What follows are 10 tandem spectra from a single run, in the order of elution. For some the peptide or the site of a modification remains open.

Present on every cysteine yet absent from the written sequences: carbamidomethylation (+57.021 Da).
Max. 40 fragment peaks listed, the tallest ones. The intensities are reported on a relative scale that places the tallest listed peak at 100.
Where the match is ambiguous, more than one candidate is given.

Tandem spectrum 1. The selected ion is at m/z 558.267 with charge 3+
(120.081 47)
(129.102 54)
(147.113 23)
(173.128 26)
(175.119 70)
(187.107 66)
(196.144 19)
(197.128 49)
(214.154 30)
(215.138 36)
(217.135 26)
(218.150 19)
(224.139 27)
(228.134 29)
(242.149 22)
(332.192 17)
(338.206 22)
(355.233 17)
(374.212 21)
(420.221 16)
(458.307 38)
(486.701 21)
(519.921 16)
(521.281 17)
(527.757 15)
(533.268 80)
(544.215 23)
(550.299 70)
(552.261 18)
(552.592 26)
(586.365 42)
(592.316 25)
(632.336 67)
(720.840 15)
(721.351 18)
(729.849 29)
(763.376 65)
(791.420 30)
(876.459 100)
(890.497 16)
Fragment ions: [(175.119, "y1 +R"), (458.307, "y4 +GII"), (586.365, "y5 +Q"), (729.849, "y12++"), (519.921, "y13+++ +V"), (544.215, "b9++"), (720.840, "y12-H2O++"), (187.107, "a2"), (552.261, "precursor-H2O+++"), (552.592, "precursor-NH3+++"), (120.081, "immonium F")]
Peptide: DVEFVEDSKQGIIR with a calcium ion in place of two protons (+37.947 Da) (unlocalised) [about even, 40%]

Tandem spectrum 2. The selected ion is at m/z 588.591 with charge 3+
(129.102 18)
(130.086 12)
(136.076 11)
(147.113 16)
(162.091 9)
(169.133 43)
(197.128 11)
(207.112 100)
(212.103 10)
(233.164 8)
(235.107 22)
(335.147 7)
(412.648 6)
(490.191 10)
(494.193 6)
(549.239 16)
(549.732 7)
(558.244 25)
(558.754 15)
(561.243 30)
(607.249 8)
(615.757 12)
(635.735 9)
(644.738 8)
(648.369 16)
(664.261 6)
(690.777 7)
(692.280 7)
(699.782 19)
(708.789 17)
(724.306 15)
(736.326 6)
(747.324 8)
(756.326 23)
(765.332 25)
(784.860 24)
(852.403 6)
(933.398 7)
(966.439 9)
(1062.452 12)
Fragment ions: [(147.113, "y1 +K"), (648.369, "y6"), (615.757, "y10++"), (708.789, "y12++ +AD"), (765.332, "y13++ +I"), (235.107, "b2 +SF"), (412.648, "b7++"), (635.735, "b11++"), (129.102, "y1-H2O"), (130.086, "y1-NH3"), (607.249, "y10-NH3++"), (664.261, "y11-H2O++"), (699.782, "y12-H2O++"), (756.326, "y13-H2O++"), (207.112, "a2"), (136.076, "immonium Y")]
Peptide: SFIADDHYEPGFSLK with a calcium ion in place of two protons (+37.947 Da); the site is not settled [highly likely, 90%]
Source protein: 3-hydroxyisobutyrate dehydrogenase (BATR1942_02815, A0ABM5LUM6)

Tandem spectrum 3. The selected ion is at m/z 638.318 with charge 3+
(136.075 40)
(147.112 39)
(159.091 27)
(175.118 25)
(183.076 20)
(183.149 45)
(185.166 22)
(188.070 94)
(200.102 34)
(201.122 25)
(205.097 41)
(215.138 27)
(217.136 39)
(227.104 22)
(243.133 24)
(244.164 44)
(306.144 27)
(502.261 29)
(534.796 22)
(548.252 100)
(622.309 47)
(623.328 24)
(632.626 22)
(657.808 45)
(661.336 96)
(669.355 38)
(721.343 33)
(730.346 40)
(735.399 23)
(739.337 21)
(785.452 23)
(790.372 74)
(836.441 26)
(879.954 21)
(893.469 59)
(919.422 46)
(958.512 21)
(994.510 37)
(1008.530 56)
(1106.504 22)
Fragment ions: [(147.112, "y1 +K"), (622.309, "y5"), (735.399, "y6 +I"), (836.441, "y7 +T"), (893.469, "y8 +G"), (994.510, "y9 +T"), (548.252, "b5"), (661.336, "b6 +I"), (790.372, "b7 +E"), (919.422, "b8 +E"), (632.626, "precursor-NH3+++")]
Peptide: M(ox)FT(-h2o)GIIEETGTIESMKK [about even, 50%]; else M(ox)FTGIIE(-h2o)ETGTIESMKK [less likely, 20%]; else M(ox)FTGIIEE(-h2o)TGTIESMKK [less likely, 15%]
Localization is not certain.
Source protein: Riboflavin synthase (BATR1942_09515, A0ABM5LYC9)

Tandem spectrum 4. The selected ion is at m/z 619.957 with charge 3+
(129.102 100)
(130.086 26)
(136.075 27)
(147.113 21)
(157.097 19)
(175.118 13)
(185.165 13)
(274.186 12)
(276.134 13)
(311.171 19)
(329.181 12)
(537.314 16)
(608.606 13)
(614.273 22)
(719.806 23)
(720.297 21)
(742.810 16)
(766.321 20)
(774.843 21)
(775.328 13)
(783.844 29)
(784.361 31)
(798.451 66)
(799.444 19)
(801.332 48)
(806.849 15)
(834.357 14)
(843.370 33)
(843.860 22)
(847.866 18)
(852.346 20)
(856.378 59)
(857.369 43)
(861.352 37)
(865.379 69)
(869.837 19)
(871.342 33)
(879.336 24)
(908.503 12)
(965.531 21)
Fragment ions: none made
Peptide: no reliable match

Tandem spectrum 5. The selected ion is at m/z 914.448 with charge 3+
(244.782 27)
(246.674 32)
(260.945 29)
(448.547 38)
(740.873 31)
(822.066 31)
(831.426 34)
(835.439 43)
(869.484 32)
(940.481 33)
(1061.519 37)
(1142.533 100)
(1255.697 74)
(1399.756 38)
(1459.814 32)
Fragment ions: [(1255.697, "y11"), (1399.756, "y13 +GS"), (831.426, "y15++ +FD"), (1142.533, "y20++")]
Peptide: TAGQVYNETDFDGSPALVKEQAMLR as its M+1 isotope [about even, 60%]

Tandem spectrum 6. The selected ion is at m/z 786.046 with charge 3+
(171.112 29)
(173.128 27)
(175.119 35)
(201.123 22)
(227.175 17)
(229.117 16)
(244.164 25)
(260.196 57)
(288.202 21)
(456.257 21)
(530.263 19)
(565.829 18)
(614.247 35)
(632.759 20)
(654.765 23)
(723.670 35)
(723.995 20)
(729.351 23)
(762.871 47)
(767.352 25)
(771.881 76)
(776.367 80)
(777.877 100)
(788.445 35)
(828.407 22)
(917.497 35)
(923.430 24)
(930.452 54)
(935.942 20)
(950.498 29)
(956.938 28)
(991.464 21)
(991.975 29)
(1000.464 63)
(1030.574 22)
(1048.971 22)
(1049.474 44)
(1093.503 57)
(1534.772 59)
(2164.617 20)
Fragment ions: [(260.196, "y2 +IK"), (788.445, "y7"), (917.497, "y8 +E"), (1030.574, "y9 +I"), (1000.464, "y17++"), (1093.503, "y18++ +W"), (171.112, "b2 +GL"), (614.247, "b10++"), (1048.971, "b18++"), (991.464, "y17-H2O++"), (991.975, "y17-NH3++"), (654.765, "b11-H2O++"), (1049.474, "b18++ 13C")]
Peptide: GLWSEEEETKVIEAAKEEIK plus a calcium ion in place of two protons (+37.947 Da), site not determined [about even, 40%]

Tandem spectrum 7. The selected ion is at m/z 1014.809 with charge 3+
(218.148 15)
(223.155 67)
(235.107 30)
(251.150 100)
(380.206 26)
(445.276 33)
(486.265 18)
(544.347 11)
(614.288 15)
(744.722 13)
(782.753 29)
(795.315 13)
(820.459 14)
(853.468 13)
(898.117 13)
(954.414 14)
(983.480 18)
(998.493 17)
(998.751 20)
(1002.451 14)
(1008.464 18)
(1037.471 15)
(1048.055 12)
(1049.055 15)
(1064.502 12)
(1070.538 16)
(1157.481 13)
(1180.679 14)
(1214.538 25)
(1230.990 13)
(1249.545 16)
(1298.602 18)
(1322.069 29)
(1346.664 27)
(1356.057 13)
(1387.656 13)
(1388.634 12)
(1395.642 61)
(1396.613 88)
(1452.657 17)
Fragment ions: [(218.148, "y2 +AK"), (445.276, "y5 +GGI"), (544.347, "y6 +V"), (1002.451, "y19++"), (1322.069, "y24++"), (1395.642, "y25++ +F"), (251.150, "b2 +HL"), (614.288, "b5 +FTD"), (1037.471, "b8 +FFE"), (1070.538, "y11-NH3"), (380.206, "b3-H2O"), (223.155, "a2"), (1008.464, "precursor-NH3+++"), (235.107, "int. AY")]
Peptide: HLFTDFFECHGDRAYGDDEALVGGIAK as its M+2 isotope [highly likely, 90%]
Mods: only the fixed ones
Calculated mass: 3039.3821 Da
Source protein: Acetyl-coenzyme A carboxylase carboxyl transferase subunit alpha (accA, A0ABM5LZV7)

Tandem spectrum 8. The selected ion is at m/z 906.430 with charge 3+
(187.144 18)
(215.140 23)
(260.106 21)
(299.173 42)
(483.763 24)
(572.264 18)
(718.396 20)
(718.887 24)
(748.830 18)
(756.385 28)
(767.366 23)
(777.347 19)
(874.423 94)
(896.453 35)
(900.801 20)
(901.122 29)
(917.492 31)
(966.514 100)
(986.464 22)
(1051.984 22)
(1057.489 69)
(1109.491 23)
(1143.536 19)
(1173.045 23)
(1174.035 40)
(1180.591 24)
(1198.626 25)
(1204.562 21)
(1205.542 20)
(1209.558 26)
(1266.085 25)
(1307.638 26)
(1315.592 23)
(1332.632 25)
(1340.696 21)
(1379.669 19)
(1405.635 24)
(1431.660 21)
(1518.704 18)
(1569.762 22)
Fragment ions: [(1057.489, "y9"), (1204.562, "y10 +F"), (1332.632, "y11 +Q"), (1431.660, "y12 +V"), (1173.045, "y21++"), (299.173, "b3 +AIN"), (1315.592, "y11-NH3"), (1143.536, "b22-H2O++")]
Peptide: AINAGADMVMTAHVQFPAFDDTTYK as its M+3 isotope [highly likely, 90%]
Mods: none
Calculated mass: 2713.2516 Da
Source protein: beta-N-acetylhexosaminidase (BATR1942_19470, A0ABM5M3L6)

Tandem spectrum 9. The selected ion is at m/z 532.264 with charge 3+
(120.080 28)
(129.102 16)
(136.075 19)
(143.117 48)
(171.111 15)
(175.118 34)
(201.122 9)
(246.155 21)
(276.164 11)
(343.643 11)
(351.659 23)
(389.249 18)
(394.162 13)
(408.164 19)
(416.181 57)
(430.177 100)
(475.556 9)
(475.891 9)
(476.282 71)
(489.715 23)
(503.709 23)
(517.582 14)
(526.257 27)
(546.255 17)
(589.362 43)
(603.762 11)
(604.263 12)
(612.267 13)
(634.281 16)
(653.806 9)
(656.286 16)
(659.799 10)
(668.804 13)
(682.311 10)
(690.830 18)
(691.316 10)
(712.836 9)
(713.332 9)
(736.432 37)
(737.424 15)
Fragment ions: [(175.118, "y1 +R"), (276.164, "y2 +T"), (389.249, "y3 +L"), (476.282, "y4 +S"), (589.362, "y5 +L"), (736.432, "y6 +F"), (546.255, "y9++ +STE(ca)"), (656.286, "y11++ +GY"), (712.836, "y12++ +I"), (171.111, "b2 +GL"), (143.117, "a2"), (526.257, "precursor-H2O+++"), (201.122, "int. LS"), (120.080, "immonium F"), (136.075, "immonium Y"), (713.332, "y12++ 13C")]
Peptide: GLIGYSTEFLSLTR plus a calcium ion in place of two protons (+37.947 Da), site not determined [highly likely, 90%]
Source protein: Large ribosomal subunit assembly factor BipA (bipA, A0ABM5LW21)

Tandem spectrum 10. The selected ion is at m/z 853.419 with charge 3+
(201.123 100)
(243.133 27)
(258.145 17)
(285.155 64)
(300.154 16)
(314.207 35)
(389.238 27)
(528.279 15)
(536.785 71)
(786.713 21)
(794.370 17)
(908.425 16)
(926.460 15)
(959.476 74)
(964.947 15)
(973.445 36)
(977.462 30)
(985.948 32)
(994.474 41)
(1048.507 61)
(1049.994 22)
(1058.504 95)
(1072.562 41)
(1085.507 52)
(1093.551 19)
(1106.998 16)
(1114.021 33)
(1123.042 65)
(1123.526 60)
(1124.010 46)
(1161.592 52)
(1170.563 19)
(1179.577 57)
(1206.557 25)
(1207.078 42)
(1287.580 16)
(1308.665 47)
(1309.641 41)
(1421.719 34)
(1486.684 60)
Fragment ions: [(389.238, "y3 +IEK"), (959.476, "y8"), (1072.562, "y9 +L"), (536.785, "y9++"), (973.445, "y16++"), (1058.504, "y18++ +GI"), (1179.577, "y20++ +IE"), (786.713, "y20+++"), (201.123, "b2 +SI"), (314.207, "b3 +I"), (994.474, "b9"), (1093.551, "b10 +V"), (1486.684, "b13 +MFD"), (1085.507, "b19++"), (1206.557, "b21++ +IE"), (258.145, "y2-H2O"), (1170.563, "y10-NH3"), (964.947, "y16-NH3++"), (1049.994, "y18-NH3++"), (1114.021, "y19-H2O++"), (243.133, "int. IE"), (300.154, "int. IEG")]
Peptide: SIIEGIMLDVMFDLPSRDDIEK and a sodium ion in place of a proton (+21.982 Da), position not fixed by the fragments [about even, 40%]

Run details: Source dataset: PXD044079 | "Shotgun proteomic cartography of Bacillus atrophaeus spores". The sample under study is from Bacillus atrophaeus ATCC 9372. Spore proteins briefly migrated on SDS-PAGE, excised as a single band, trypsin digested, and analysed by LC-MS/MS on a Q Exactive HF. Experimental condition: strain: ATCC 9372; material: spores; extract: SDS-PAGE single band, trypsin digest. The sample was digested using trypsin. Which instrument? Q Exactive HF.